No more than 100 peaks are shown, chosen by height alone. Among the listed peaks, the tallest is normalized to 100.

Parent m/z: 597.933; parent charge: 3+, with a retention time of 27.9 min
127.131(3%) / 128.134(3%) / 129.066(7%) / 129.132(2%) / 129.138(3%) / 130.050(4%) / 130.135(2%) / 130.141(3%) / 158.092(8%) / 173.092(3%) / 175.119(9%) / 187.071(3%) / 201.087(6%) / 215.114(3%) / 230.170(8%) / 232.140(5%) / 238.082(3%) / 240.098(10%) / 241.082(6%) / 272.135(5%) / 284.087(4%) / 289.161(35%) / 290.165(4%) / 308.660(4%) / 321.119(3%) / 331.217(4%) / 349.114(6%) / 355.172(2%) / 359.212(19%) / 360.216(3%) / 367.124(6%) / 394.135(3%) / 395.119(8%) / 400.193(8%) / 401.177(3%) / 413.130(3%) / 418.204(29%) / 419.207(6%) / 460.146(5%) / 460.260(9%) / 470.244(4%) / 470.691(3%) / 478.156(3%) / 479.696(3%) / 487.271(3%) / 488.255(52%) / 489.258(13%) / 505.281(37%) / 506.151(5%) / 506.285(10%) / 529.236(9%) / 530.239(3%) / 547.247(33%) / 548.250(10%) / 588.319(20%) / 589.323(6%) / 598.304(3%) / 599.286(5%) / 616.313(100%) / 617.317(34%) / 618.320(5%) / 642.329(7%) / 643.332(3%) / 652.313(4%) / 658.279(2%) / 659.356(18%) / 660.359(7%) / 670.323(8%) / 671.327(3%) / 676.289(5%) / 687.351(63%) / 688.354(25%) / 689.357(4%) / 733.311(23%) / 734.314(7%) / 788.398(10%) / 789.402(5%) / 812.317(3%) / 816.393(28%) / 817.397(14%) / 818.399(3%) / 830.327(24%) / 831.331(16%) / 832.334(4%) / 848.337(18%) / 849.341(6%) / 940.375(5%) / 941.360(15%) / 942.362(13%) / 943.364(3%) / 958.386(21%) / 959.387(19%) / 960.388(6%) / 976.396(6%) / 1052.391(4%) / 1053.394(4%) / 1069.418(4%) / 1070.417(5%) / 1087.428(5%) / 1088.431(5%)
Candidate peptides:
- (+229.16)-EEQAEQDGEEEGGR (99%)
Chemical formula: C67[13C]4H111N20[15N]O33
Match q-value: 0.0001
Neutral mass: 1790.777 Da
Residues the ladder does not order: none
Peak identities:
ion	m/z
reporter ion	127.131
reporter ion	128.134
reporter ion	129.132
reporter ion	129.138
reporter ion	130.135
reporter ion	130.141
y1-17	158.092
int. AE-28	173.092
y1	175.119
int. GE	187.071
int. AE	201.087
y2-17	215.114
cleaved tag	230.170
y2	232.140
y3-17	272.135
y3	289.161
y3 isotope	290.165
a1	331.217
b1	359.212
b1 isotope	360.216
y4-18	400.193
y4-17	401.177
y4	418.204
y4 isotope	419.207
a2	460.260
b2-18	470.244
y9-18(2+)	479.696
b2	488.255
b2 isotope	489.258
y5-18	529.236
y5-18 isotope	530.239
y5	547.247
y5 isotope	548.250
a3	588.319
a3 isotope	589.323
b3	616.313
b3 isotope	617.317
b3 2nd isotope	618.320
y6-18	658.279
a4	659.356
a4 isotope	660.359
b4-17	670.323
b4-17 isotope	671.327
y6	676.289
b4	687.351
b4 isotope	688.354
b4 2nd isotope	689.357
y7	733.311
y7 isotope	734.314
a5	788.398
a5 isotope	789.402
b5	816.393
b5 isotope	817.397
b5 2nd isotope	818.399
y8-18	830.327
y8-18 isotope	831.331
y8-18 2nd isotope	832.334
y8	848.337
y8 isotope	849.341
y9-18	958.386
y9-18 isotope	959.387
y9-18 2nd isotope	960.388
y9	976.396
y10-18	1087.428
y10-18 isotope	1088.431

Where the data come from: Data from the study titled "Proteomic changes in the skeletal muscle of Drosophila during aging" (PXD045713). organism=Drosophila melanogaster. Sample details: run type: fraction series; strain: w1118; material: thorax (skeletal muscle), male; mixed conditions: age 1 week and 8 weeks; fraction: 6. Digestion of the proteins employed trypsin. Fragment spectra were generated by HCD and measured on Orbitrap Fusion.